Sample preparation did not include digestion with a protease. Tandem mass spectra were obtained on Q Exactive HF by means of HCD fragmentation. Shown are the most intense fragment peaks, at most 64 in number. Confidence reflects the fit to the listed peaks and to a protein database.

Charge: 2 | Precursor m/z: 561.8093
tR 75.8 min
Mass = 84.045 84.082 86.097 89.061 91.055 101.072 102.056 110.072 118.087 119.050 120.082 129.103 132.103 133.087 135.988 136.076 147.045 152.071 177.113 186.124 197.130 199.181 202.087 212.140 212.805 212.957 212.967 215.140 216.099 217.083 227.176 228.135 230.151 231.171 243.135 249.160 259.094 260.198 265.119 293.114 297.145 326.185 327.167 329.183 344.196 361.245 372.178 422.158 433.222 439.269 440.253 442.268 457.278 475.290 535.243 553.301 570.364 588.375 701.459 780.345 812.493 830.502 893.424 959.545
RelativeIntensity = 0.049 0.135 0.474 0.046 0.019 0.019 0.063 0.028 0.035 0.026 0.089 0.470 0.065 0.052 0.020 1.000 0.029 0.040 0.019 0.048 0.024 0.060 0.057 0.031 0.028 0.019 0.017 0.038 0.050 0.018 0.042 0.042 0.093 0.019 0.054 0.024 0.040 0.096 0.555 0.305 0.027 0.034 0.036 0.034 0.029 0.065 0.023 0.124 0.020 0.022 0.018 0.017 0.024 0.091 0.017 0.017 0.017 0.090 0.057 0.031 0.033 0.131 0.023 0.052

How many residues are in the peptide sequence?
Residue count: 9.

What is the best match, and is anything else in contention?
YEEILNTKL - very strong

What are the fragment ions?
imm. Y at 136.076, a2 at 265.119, imm. L/I at 86.097, b2 at 293.114, imm. K-NH3 at 84.082, y7 at 830.502, b3 at 422.158, y2 at 260.198, int. TK at 230.151, y4 at 475.290, y5 at 588.375, y3 at 361.245, y1 at 132.103, imm. E at 102.056, int. IL-CO at 199.181, y6 at 701.459, int. EI at 243.135, y8 at 959.545, int. NT at 216.099, imm. E-H2O at 84.045, int. LN at 228.135, int. IL at 227.176, int. EE at 259.094, int. EI-CO at 215.140, int. LNT at 329.183, int. NTK-H2O at 326.185, y7-H2O at 812.493, int. TK-H2O at 212.140, int. NTK at 344.196, y4-H2O at 457.278, int. EEI at 372.178, b4 at 535.243, y5-H2O at 570.364, int. ILNT at 442.268